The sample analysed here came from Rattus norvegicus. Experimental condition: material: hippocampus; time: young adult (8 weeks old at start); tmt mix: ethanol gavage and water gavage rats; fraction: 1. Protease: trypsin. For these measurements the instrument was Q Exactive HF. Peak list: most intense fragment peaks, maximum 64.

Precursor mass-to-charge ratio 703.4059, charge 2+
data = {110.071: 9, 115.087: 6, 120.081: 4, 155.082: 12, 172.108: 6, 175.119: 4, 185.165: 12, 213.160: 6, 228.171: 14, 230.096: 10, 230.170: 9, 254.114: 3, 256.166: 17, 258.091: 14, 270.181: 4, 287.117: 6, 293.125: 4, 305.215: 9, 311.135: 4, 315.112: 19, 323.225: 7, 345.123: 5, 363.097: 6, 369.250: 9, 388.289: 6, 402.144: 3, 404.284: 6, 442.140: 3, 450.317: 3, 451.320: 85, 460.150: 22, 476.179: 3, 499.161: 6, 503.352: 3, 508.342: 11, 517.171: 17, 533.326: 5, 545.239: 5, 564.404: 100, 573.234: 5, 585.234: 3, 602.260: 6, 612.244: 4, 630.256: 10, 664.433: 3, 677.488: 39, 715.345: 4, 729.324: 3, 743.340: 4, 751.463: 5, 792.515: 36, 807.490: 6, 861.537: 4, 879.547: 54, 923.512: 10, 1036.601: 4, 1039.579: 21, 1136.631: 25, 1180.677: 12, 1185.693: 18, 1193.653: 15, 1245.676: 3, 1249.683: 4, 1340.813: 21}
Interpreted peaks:
  451.320 y1 +K[TMTpro]
  564.404 y2 +L
  677.488 y3 +I
  792.515 y4 +D
  879.547 y5 +S
  1039.579 y6 +C[Carbamidomethyl]
  1136.631 y7 +P
  1193.653 y8 +G
  213.160 b2 +VL
  270.181 b3 +G
  729.324 b7
  861.537 y5-18
  185.165 a2
  155.082 int(GP)
  230.096 int(PC[Carbamidomethyl]-28)
  258.091 int(PC[Carbamidomethyl])
  315.112 int(GPC[Carbamidomethyl])
  345.123 int(PC[Carbamidomethyl]S)
  363.097 int(C[Carbamidomethyl]SD)
  402.144 int(GPC[Carbamidomethyl]S)
  460.150 int(PC[Carbamidomethyl]SD)
  476.179 int(C[Carbamidomethyl]SDI)
  573.234 int(PC[Carbamidomethyl]SDI)
  305.215 intact tag
Leading candidate: VLGPC[Carbamidomethyl]SDILK[TMTpro] [0.99]
Intensity explained: 64%
Neutral mass: 1404.797 Da